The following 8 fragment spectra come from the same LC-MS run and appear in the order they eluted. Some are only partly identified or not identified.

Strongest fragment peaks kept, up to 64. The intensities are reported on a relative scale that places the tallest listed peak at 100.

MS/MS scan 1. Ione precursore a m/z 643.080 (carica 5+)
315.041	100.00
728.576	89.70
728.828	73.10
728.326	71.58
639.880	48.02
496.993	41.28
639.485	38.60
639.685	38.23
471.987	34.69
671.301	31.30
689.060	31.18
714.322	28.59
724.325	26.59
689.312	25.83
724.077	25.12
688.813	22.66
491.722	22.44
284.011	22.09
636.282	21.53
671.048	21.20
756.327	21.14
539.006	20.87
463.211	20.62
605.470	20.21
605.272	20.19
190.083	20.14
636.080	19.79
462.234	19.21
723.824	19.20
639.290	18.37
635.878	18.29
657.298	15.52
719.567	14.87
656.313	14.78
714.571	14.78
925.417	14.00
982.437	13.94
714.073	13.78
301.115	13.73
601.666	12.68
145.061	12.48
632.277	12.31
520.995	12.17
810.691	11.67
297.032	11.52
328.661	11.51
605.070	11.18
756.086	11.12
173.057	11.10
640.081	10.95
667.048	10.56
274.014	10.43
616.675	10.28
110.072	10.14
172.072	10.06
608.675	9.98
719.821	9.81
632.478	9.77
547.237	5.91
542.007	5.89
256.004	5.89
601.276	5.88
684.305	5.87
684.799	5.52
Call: DGQGTAGGHGSGGGQ(deam)RPGGGHGSGGGQGPGDGHGSGGGK
Confidence in the match: speculative, 30%
Other candidates: DGQGTAGGHGSGGGQRPGGGHGSGGGQGPGDGHGSGGGK at M+1 [speculative, 15%]; DGQGTAGGHGSGGGQRPGGGHGSGGGQ(deam)GPGDGHGSGGGK [speculative, 10%]
Measured neutral mass: 3210.364 Da
Labelled peaks for the first candidate: y6 (462.23), y8 (656.31), y8^2 (328.66), y11 (925.42), y11^2 (463.21), y12 (982.44), y12^2 (491.72), y17^2 (684.80), y37^5 (608.68), b2 (173.06), b3 (301.12), y8-NH3 (639.29), y13-NH3^2 (547.24), y16-H2O^2 (632.28), a2 (145.06), precursor-H2O^5 (639.49), internal GGG (172.07), imm. H (110.07), precursor-H2O^5 13C (639.69), precursor-H2O^5 13C2 (639.88), precursor-H2O^5 13C3 (640.08)

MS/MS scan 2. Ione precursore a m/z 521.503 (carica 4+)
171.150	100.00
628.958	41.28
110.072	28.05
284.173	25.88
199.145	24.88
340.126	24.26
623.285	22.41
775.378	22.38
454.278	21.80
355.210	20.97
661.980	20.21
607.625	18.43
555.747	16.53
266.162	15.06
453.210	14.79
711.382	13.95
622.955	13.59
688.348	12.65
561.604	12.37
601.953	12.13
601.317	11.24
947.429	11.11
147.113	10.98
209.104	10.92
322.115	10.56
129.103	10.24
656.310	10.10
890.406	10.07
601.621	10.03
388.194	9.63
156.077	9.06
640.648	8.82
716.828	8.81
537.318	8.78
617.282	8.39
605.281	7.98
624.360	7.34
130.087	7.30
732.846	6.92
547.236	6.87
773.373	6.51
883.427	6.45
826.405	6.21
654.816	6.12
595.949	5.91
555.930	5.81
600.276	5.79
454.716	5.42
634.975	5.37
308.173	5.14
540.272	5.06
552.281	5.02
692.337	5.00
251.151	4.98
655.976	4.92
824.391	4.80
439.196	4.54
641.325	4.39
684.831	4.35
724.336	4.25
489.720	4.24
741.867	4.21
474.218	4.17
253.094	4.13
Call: VVSDHLKENNGDSSM(ox)VAHK
Confidence in the match: firm, 99%
Other candidates: nothing close
Calculated monoisotopic mass: 2081.9800 Da
From protein: Protein phosphatase 1E (PPM1E, Q8WY54)
Measured neutral mass: 2081.983 Da
Labelled peaks: y1 (147.11), y2 (284.17), y3 (355.21), y4 (454.28), y5 (601.32), y6 (688.35), y7 (775.38), y7^2 (388.19), y8 (890.41), y9 (947.43), y9^2 (474.22), y13^2 (716.83), y14^2 (773.37), y15^3 (561.60), y17^3 (628.96), y18^3 (661.98), b2 (199.15), b12^2 (654.82), y1-H2O (129.10), y1-NH3 (130.09), y2-H2O (266.16), y5-CH4SO (537.32), y7-CH4SO (711.38), y8-CH4SO (826.41), y9-CH4SO (883.43), y13-CH4SO^2 (684.83), b14-H2O^2 (732.85), a2 (171.15), internal AH (209.10), internal HL (251.15), internal DH (253.09), internal VAH (308.17), internal SDH-H2O (322.12), internal SDH (340.13), internal VSDH (439.20), internal SDHL (453.21), imm. H (110.07)

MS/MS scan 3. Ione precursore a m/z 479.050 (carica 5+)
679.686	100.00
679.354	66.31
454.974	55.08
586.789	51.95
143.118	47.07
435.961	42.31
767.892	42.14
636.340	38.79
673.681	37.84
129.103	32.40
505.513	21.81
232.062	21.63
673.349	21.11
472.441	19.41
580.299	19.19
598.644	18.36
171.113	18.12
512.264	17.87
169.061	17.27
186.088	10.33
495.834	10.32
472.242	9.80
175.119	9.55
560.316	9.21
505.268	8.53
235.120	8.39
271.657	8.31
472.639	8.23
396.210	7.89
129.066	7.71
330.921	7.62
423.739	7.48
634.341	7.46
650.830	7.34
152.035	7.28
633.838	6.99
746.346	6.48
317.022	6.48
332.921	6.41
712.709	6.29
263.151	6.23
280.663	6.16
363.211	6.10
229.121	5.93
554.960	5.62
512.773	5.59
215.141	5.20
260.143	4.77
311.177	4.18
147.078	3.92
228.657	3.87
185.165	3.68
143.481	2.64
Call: GQAVELMKPHKPDREDEKQR
Confidence in the match: good, 90%
Other candidates: nothing close
Calculated monoisotopic mass: 2390.2125 Da
From protein: Protein phosphatase 1E (PPM1E, Q8WY54)
Measured neutral mass: 2390.214 Da
Labelled peaks: y1 (175.12), y4 (560.32), y4^2 (280.66), y9^2 (586.79), y10^2 (650.83), y12^2 (767.89), y12^3 (512.26), y13^3 (554.96), y14^3 (598.64), y15^3 (636.34), y16^3 (679.35), b2 (186.09), y4-H2O^2 (271.66), y7-NH3^2 (472.24), b2-NH3 (169.06), y16^3 13C (679.69)

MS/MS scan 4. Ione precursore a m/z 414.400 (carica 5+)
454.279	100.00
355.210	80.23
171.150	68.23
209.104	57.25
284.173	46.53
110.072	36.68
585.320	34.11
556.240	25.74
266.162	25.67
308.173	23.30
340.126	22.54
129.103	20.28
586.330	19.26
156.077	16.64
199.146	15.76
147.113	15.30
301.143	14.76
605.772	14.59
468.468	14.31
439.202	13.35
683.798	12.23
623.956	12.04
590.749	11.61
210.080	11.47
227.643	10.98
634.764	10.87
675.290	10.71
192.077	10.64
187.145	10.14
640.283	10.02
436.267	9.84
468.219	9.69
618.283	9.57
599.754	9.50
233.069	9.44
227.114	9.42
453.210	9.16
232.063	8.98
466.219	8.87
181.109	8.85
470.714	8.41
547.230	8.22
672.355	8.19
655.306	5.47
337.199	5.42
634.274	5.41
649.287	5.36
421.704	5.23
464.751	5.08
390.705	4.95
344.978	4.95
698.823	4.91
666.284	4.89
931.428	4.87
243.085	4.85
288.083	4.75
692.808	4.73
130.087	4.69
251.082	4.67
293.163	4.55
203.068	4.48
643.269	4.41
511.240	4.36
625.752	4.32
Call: VVSDHLKENN(deam)GDSSMVAHK
Confidence in the match: fair, 75%
Other candidates: VVSDHLKEN(deam)NGDSSMVAHK [speculative, 10%]
From protein: Protein phosphatase 1E (PPM1E, Q8WY54)
Measured neutral mass: 2066.964 Da
Labelled peaks for the first candidate: y1 (147.11), y2 (284.17), y3 (355.21), y4 (454.28), y4^2 (227.64), y5 (585.32), y5^2 (293.16), y6 (672.36), y9 (931.43), y9^2 (466.22), y17^3 (623.96), b2 (199.15), b12^2 (655.31), b13^2 (698.82), y1-H2O (129.10), y1-NH3 (130.09), y2-H2O (266.16), y3-H2O (337.20), y4-H2O (436.27), a2 (171.15), internal AH-CO (181.11), internal SD (203.07), internal AH (209.10), internal N(deam)GD (288.08), internal VAH (308.17), internal SDH (340.13), internal SDHL (453.21), imm. H (110.07)

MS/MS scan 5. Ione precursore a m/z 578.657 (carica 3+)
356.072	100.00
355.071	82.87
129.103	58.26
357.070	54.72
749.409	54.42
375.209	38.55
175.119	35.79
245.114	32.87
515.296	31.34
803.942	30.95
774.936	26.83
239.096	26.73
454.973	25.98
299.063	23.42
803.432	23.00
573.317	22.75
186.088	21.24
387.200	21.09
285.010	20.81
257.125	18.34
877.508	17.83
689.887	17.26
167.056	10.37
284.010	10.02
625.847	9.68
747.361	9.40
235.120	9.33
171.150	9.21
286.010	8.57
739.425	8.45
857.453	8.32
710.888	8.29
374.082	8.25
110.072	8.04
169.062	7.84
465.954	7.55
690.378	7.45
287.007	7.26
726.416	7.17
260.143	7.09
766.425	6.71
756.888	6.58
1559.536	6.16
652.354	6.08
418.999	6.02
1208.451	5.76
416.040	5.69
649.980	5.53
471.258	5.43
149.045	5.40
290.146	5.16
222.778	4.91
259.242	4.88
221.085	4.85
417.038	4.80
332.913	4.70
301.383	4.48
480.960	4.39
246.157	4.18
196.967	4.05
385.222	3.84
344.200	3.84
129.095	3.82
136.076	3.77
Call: KGQAVELMKPHKPDR
Confidence in the match: firm, 99%
Other candidates: nothing close
Calculated monoisotopic mass: 1732.9407 Da
From protein: Protein phosphatase 1E (PPM1E, Q8WY54)
Measured neutral mass: 1732.949 Da
Labelled peaks: y1 (175.12), y2 (290.15), y3 (387.20), y4 (515.30), y5 (652.35), y6 (749.41), y6^2 (375.21), y7 (877.51), y10^2 (625.85), y12^2 (710.89), y14^2 (803.43), b4 (385.22), b7 (726.42), b8 (857.45), internal GQA (257.13), imm. H (110.07)

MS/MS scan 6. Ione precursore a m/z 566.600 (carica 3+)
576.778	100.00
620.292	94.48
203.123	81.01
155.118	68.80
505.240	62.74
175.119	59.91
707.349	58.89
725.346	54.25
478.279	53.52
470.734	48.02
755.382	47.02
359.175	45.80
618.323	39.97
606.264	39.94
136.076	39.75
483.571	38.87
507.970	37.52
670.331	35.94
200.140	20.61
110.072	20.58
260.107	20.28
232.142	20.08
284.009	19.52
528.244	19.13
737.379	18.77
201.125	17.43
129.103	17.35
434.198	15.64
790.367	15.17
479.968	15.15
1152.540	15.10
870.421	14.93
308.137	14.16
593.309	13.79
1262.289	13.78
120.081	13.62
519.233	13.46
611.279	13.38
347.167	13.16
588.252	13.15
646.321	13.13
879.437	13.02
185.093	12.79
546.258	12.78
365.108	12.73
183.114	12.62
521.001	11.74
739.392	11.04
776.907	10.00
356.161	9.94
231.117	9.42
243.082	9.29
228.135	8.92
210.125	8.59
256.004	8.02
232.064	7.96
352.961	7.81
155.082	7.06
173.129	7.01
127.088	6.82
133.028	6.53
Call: VMQVSPDGQHLASGDR at M+1
Confidence in the match: fair, 75%
Other candidates: VMQ(deam)VSPDGQHLASGDR [speculative, 15%]
From protein: WD repeat-containing protein 62 (WDR62, O43379)
Measured neutral mass: 1696.778 Da (M+1 peak)
Labelled peaks for the first candidate: y1 (175.12), y3 (347.17), y4 (434.20), y5 (505.24), y6 (618.32), y7 (755.38), y9^2 (470.73), y10^2 (528.24), y11 (1152.54), y11^2 (576.78), y12^2 (620.29), b2 (231.12), b3 (359.18), y7-H2O (737.38), y12-H2O^2 (611.28), y14-NH3^2 (725.35), y15-H2O^2 (790.37), a2 (203.12), internal SP (185.09), internal QV-CO (200.14), internal QV (228.14), internal MQ (260.11), imm. H (110.07)

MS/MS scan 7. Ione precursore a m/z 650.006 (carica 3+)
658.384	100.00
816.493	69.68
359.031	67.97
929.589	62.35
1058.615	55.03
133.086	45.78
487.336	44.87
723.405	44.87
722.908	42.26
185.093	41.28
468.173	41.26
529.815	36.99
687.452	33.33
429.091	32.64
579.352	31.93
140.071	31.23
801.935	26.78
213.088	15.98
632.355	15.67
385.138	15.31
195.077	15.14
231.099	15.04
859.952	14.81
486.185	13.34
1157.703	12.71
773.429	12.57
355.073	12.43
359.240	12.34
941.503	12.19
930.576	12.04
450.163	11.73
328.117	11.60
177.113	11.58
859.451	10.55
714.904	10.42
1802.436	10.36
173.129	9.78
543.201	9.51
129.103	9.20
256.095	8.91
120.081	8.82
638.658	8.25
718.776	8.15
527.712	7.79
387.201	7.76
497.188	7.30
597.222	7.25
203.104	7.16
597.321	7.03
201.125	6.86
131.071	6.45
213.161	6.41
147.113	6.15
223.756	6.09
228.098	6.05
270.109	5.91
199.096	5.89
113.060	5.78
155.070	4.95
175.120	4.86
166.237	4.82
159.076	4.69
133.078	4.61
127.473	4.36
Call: ETDGTEGTVEIETVKLAR
Confidence in the match: firm, 99%
Other candidates: nothing close
Calculated monoisotopic mass: 1946.9797 Da
From protein: Protein phosphatase 1E (PPM1E, Q8WY54)
Measured neutral mass: 1946.996 Da
Labelled peaks: y1 (175.12), y3 (359.24), y4 (487.34), y6 (687.45), y7 (816.49), y8 (929.59), y9 (1058.62), y9^2 (529.82), y10 (1157.70), y10^2 (579.35), y12^2 (658.38), y13^2 (722.91), y14^2 (773.43), y15^2 (801.94), y16^2 (859.45), b2 (231.10), b2-H2O (213.09), b3-H2O (328.12), b4-H2O (385.14), b5-H2O (486.19), a2 (203.10), internal GT (159.08), internal TV-CO (173.13), internal TV (201.13), y13^2 13C (723.41), y16^2 13C (859.95)

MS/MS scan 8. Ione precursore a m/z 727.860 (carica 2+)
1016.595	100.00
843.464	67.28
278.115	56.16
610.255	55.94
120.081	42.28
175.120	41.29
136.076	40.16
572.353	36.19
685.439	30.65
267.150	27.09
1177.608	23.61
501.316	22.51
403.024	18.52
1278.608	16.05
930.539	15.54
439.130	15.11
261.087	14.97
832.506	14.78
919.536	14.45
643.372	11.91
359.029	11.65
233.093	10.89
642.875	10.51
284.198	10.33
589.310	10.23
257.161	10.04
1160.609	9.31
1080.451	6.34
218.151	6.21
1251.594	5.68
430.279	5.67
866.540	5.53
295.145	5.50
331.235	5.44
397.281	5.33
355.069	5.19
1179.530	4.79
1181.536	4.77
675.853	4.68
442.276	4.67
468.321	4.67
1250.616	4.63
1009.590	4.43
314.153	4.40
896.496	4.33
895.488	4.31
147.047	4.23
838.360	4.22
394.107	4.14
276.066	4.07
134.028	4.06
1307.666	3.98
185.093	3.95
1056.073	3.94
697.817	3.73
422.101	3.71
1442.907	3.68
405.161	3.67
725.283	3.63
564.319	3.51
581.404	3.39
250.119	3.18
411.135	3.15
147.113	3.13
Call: YN(deam)C(cam)PSFLAAALAR
Confidence in the match: firm, 98%
Other candidates: nothing close
Calculated monoisotopic mass: 1453.7024 Da
From protein: Protein phosphatase 1E (PPM1E, Q8WY54)
Measured neutral mass: 1453.705 Da
Labelled peaks: y1 (175.12), y4 (430.28), y5 (501.32), y6 (572.35), y7 (685.44), y8 (832.51), y9 (919.54), y10 (1016.60), b3 (439.13), b2-H2O (261.09), b3-NH3 (422.10), a3 (411.14), internal PS (185.09), internal N(deam)C(cam) (276.07), imm. F (120.08), imm. Y (136.08)

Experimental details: Derived from Homo sapiens. The digestion used trypsin. The method of fragmentation was HCD.